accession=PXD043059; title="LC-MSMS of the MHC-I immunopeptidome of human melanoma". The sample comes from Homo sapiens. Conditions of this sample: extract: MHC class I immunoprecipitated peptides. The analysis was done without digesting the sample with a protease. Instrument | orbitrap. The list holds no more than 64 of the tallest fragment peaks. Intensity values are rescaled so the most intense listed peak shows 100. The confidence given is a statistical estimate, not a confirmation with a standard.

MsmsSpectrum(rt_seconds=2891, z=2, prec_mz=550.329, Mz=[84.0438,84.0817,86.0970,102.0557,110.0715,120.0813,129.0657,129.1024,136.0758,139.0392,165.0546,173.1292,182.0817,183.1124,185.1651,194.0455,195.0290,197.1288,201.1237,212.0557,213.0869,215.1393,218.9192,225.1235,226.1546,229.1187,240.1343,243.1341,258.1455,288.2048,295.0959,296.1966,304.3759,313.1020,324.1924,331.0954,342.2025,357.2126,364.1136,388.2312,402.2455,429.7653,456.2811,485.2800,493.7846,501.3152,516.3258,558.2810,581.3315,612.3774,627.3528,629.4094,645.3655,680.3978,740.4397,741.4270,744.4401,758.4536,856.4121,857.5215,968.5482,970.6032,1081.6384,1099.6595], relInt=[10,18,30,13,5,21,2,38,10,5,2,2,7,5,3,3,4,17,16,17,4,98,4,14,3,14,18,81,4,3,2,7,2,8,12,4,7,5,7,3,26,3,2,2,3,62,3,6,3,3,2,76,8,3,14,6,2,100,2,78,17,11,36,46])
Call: ELVEKVNRL
Estimated confidence: 0.99
Modifications: none
Molecular formula: C48H86N14O15
Matched intensity: 71%
Bonds covered: 8 of 8
Order taken from the database: none
Ion assignments: 84.04 [imm. E-H2O] | 84.08 [imm. K-NH3] | 86.10 [imm. L/I] | 102.06 [a1+] | 201.12 [internal VE-CO] | 215.14 [a2+] | 225.12 [b2-H2O+] | 229.12 [internal VE] | 240.13 [internal EK-H2O] | 243.13 [b2+] | 258.15 [internal EK] | 288.20 [y2+] | 324.19 [b3-H2O+] | 342.20 [b3+] | 357.21 [internal VEK] | 402.25 [y3+] | 456.28 [internal VEKV] | 501.32 [y4+] | 581.33 [b5-H2O+] | 612.38 [y5-NH3+] | 629.41 [y5+] | 680.40 [b6-H2O+] | 740.44 [y6-H2O+] | 741.43 [y6-NH3+] | 758.45 [y6+] | 857.52 [y7+] | 968.55 [b8+] | 970.60 [y8+]